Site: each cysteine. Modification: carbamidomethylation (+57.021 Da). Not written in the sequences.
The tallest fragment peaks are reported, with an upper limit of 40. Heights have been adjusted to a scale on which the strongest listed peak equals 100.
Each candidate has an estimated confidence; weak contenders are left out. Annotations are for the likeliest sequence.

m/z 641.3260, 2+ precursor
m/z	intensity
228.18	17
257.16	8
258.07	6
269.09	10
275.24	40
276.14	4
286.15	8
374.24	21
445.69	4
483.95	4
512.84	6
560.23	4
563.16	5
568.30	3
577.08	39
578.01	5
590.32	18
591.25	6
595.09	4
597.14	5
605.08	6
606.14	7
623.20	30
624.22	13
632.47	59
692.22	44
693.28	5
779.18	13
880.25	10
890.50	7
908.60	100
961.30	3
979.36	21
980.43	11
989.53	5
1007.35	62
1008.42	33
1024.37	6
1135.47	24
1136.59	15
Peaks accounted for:
257.16  y2-H2O
269.09  b2-NH3
275.24  y2
286.15  b2
374.24  y3
560.23  b4-NH3
577.08  b4 or y9++
590.32  y5
591.25  y5 isotope
632.47  precursor-H2O++
692.22  b5
693.28  b5 isotope
779.18  b6
880.25  a7
979.36  a8 or y8-NH3
989.53  b8-H2O
1007.35  b8
1008.42  b8 isotope
1135.47  b9
1136.59  b9 isotope
Sequence: ERQYDSEVKK (99%)
Modified residues: none
Chemical formula: C54H88N16O20
Calculated mass: 1280.6361 Da
Source protein: Flotillin-like protein FloT (floT, O32076)
Position in protein: 311-320
Order not fixed by the main ion series: E1-R2, Q3-D5

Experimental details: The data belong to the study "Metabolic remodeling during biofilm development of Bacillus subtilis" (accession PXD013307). Sample source (organism): Bacillus subtilis subsp. subtilis NCIB 3610 = ATCC 6051 = DSM 10. Sample details: strain: NCIB 3610; material: pellicle biofilm cells; time: 32 h. Peptides were produced with trypsin as the protease. Fragmentation by HCD. The fragment scans are low resolution (about ±0.5 m/z).